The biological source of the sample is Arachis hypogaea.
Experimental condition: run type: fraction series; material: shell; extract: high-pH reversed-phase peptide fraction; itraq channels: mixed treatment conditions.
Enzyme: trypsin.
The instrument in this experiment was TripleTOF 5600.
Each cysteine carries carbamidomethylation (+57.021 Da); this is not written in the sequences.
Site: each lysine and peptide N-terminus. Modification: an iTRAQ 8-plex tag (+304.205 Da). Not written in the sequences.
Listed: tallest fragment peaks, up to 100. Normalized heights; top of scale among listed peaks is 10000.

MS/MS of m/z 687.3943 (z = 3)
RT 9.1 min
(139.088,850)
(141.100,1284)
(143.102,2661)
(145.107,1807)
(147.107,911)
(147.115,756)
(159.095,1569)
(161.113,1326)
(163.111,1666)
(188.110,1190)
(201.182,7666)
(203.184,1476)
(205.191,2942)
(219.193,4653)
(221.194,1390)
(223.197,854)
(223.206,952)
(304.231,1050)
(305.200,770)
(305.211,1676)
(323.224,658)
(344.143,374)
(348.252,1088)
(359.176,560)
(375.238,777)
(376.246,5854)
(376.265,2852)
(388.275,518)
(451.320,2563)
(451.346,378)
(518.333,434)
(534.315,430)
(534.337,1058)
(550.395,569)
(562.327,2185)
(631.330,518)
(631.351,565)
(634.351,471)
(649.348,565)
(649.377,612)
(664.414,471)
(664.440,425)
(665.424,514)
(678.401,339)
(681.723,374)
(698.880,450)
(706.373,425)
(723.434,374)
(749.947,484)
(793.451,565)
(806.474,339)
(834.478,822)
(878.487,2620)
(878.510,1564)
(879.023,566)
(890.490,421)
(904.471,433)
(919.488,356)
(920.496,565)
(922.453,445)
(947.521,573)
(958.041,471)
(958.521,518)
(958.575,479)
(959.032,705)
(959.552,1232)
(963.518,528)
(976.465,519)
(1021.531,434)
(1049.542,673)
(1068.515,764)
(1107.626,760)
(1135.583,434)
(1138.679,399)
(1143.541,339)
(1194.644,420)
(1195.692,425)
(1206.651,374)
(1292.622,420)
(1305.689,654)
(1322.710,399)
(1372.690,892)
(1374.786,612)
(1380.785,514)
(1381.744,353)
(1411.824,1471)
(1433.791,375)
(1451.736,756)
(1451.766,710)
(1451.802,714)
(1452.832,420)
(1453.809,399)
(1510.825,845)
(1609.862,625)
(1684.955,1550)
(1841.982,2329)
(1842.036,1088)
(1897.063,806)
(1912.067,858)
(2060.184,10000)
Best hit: AWSGKEENVK
Match confidence: confident
Modified residues: only the fixed ones; Error: -10.6 ppm; Matched intensity: 30%; Measured neutral mass: 2059.161 Da; Stretches of unproven order: none
Ion assignments:
305.211: tag ion
348.252: a1
376.246: b1
451.320: y1
534.337: a2
550.395: y2
562.327: b2
631.351: b3-H2O
664.440: y3
681.723: precursor-NH3(3+)
698.880: b7(2+)
706.373: b4
749.947: y8(2+)
834.478: y9-NH3(2+)
1138.679: b5
1411.824: y7
1510.825: b8
1609.862: b9
1684.955: y9
2060.184: precursor